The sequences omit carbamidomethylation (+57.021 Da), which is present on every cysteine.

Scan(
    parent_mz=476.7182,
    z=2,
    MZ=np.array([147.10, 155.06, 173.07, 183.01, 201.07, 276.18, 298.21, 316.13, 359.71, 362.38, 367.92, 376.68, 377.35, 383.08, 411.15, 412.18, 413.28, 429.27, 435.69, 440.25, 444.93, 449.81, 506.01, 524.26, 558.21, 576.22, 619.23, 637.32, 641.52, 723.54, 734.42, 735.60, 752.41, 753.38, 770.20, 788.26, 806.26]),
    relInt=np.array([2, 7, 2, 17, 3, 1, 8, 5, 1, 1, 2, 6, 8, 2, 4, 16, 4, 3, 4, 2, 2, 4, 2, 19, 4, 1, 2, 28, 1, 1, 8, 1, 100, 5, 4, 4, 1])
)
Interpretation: (ac)-SADLM(ox)TEK
Conf.: 80%
Alternatives: other (confidence 20%)
Neutral mass: 951.422 Da
Interpreted peaks: 147.10: y1, 173.07: a2, 183.01: b2-18, 201.07: b2, 276.18: y2, 298.21: b3-18, 316.13: b3, 376.68: y6^2, 377.35: y3, 411.15: b4-18, 412.18: y7^2, 429.27: b4, 524.26: y4, 558.21: b5-18, 576.22: b5, 637.32: y5, 734.42: y6-18, 735.60: y6-18 iso1, 752.41: y6, 753.38: y6 iso1, 788.26: b7-18

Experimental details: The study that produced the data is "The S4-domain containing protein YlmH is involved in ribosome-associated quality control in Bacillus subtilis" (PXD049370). Taxonomy: Bacillus subtilis subsp. subtilis str. 168. The sample: strain: 168; material: cells; medium: LB; extract: anti-FLAG affinity pull-down, in-gel tryptic digest. Proteins were digested with trypsin. The spectra were recorded on Q Exactive Plus. Expect fragment mass errors of up to 0.5 m/z.